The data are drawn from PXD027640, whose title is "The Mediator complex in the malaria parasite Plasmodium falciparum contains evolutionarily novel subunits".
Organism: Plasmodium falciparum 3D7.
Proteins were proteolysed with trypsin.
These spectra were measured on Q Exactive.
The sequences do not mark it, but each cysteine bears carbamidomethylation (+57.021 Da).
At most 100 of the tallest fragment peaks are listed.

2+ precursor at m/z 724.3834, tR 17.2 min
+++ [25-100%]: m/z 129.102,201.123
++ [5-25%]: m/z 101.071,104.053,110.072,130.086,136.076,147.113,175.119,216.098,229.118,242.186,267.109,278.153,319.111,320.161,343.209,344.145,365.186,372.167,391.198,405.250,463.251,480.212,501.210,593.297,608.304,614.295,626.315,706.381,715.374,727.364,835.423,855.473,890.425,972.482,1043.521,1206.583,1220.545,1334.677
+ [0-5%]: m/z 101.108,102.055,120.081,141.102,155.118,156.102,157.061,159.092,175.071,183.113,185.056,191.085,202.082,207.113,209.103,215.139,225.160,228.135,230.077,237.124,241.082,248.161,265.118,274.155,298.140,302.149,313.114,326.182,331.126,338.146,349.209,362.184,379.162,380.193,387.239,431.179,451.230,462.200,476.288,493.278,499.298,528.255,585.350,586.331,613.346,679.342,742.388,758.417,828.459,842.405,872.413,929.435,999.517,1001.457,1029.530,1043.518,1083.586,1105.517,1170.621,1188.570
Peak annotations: 147.11 = y1 +K; 278.15 = y2 +M; 365.19 = y3 +S; 480.21 = y4 +D; 593.30 = y5 +I; 706.38 = y6 +I; 835.42 = y7 +E; 972.48 = y8 +H; 1043.52 = y9 +A; 1206.58 = y10 +Y; 1334.68 = y11 +K; 242.19 = b2 +IK; 405.25 = b3 +Y; 476.29 = b4 +A; 613.35 = b5 +H; 742.39 = b6 +E; 855.47 = b7 +I; 1083.59 = b9 +ID; 1170.62 = b10 +S; 129.10 = y1-H2O; 130.09 = y1-NH3; 462.20 = y4-H2O; 1188.57 = y10-H2O; 225.16 = b2-NH3; 387.24 = b3-H2O; 585.35 = a5; 715.37 = prec-H2O^2+; 338.15 = AHE internal; 362.18 = HEI-H2O internal; 372.17 = YAH internal; 380.19 = HEI internal; 451.23 = AHEI internal; 493.28 = HEII internal; 501.21 = YAHE internal; 101.11 = imm(K); 102.06 = imm(E); 104.05 = imm(M); 110.07 = imm(H); 136.08 = imm(Y)
Best match: IKYAHEIIDSMK - almost certain, 99%
Mods: none
Error: -1.3 ppm
Matched intensity: 53%
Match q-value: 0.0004
Stretches of unproven order: none
Likely co-fragmented peptide: DIDSQYTYNTTK, charge 2, m/z 724.83; its peaks: 229.12 = b2; 248.16 = y2; 344.15 = b3; 349.21 = y3; 431.18 = b4; 463.25 = y4; 626.32 = y5; 727.36 = y6; 890.43 = y7; 1105.52 = y9; 1220.55 = y10